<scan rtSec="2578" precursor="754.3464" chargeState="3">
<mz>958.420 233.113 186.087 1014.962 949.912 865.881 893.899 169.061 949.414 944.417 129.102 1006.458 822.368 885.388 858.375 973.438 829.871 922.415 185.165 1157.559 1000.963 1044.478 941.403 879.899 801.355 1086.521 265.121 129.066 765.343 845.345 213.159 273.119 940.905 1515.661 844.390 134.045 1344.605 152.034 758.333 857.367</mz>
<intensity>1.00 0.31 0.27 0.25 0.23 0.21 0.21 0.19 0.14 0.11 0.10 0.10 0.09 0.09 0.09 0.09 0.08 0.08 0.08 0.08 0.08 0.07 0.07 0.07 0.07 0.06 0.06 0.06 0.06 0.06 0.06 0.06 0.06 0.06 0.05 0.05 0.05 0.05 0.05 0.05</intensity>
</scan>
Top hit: GQSGAGNNWAKGHYTEGAELVD (highly likely)
Mods: none | Elemental formula: C96H141N29O35 | Share of listed intensity explained: 66% | Bond coverage: 9 of 21 | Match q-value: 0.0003 | Measured neutral mass: 2260.017 Da
Marked peaks: 129.066 -> int(GA), 134.045 -> y1, 169.061 -> b2-NH3, 185.165 -> int(LV-CO), 186.087 -> b2, 213.159 -> int(LV), 233.113 -> y2, 273.119 -> b3, 765.343 -> b15^2, 829.871 -> b16^2, 858.375 -> b17^2, 885.388 -> b18-NH3^2, 893.899 -> b18^2, 922.415 -> y17-NH3^2, 949.414 -> b19-H2O^2, 949.912 -> b19-NH3^2, 958.420 -> b19^2, 1014.962 -> b20^2

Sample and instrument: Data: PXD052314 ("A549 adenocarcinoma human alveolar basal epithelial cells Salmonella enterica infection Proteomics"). The study covers Escherichia coli and Homo sapiens. Conditions of this sample: strain: A549; material: cells. No enzymatic digestion preceded the measurement of these peptides. MS/MS on Orbitrap Exploris 480, fragmentation by HCD.